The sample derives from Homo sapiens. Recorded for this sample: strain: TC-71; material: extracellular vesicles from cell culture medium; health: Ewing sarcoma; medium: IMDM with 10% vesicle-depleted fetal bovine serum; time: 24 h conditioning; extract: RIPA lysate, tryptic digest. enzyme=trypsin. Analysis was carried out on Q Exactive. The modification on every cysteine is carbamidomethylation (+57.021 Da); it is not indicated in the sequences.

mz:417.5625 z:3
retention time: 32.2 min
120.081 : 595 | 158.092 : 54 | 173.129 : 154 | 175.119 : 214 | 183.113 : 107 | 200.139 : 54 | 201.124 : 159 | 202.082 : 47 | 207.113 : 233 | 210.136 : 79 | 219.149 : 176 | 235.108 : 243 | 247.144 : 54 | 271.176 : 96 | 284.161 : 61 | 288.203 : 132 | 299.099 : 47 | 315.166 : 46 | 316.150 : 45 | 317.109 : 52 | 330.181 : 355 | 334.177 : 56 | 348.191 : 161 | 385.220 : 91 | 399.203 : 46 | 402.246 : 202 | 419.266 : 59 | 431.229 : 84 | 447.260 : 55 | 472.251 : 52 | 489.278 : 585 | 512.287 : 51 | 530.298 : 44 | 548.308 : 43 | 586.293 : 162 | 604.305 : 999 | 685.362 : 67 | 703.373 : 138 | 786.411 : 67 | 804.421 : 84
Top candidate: LSFVTVDSNLR, probability 0.99
PTMs: none
Formula: C55H91N15O18
Monoisotopic mass: 1249.6667 Da
Organism: Bos taurus
Observed mass: 1249.666 Da
Order taken from the database: L1-S2
Ion assignments: 120.081 -> imm. F; 158.092 -> y1-NH3; 173.129 -> a2; 175.119 -> y1; 183.113 -> b2-H2O; 201.124 -> b2; 202.082 -> int SN; 207.113 -> int SF-CO; 219.149 -> int FV-CO; 235.108 -> int SF; 247.144 -> int FV; 271.176 -> y2-NH3; 288.203 -> y2; 299.099 -> int DSN-H2O; 315.166 -> int SNL; 316.150 -> int TVD; 317.109 -> int DSN; 330.181 -> b3-H2O; 334.177 -> int SFV; 348.191 -> b3; 385.220 -> y3-NH3; 402.246 -> y3; 419.266 -> a4; 447.260 -> b4; 472.251 -> y4-NH3; 489.278 -> y4; 530.298 -> b5-H2O; 548.308 -> b5; 586.293 -> y5-H2O; 604.305 -> y5; 685.362 -> y6-H2O; 703.373 -> y6; 786.411 -> y7-H2O; 804.421 -> y7